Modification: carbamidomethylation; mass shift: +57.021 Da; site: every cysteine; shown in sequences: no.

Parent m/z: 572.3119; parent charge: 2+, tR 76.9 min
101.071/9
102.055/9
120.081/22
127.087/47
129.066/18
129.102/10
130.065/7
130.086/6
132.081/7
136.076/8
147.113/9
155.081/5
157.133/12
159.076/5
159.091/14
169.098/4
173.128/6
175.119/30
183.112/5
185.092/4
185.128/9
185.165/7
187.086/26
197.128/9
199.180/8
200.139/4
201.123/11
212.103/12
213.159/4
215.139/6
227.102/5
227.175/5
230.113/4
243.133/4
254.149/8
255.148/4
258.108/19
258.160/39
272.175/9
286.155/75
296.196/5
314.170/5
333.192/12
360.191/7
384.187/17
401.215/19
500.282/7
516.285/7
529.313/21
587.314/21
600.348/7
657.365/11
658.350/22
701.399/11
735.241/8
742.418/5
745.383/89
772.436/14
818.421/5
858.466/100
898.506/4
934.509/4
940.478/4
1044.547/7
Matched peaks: 102.055 imm(E), 159.076 int. SA, 159.091 imm(W), 173.128 int. LS-CO, 175.119 y1, 183.112 int. LS-H2O, 197.128 int. VP, 201.123 int. LS, 227.102 int. PE, 258.160 a2, 286.155 b2, 384.187 y3-NH3, 401.215 y3, 500.282 y4, 587.314 y5, 658.350 y6, 745.383 y7, 858.466 y8, 1044.547 y9
Interpretation: VWLSASVPER, 99%
Mods: none | Calculated mass: 1142.6084 Da | Precursor mass error: +0.7 ppm | Share of listed intensity explained: 53% | Cleavages seen: 8 of 9 | Neutral mass: 1142.609 Da | Stretches of unproven order: P8-E9

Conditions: Digestion enzyme: trypsin. The instrument was Q Exactive HF.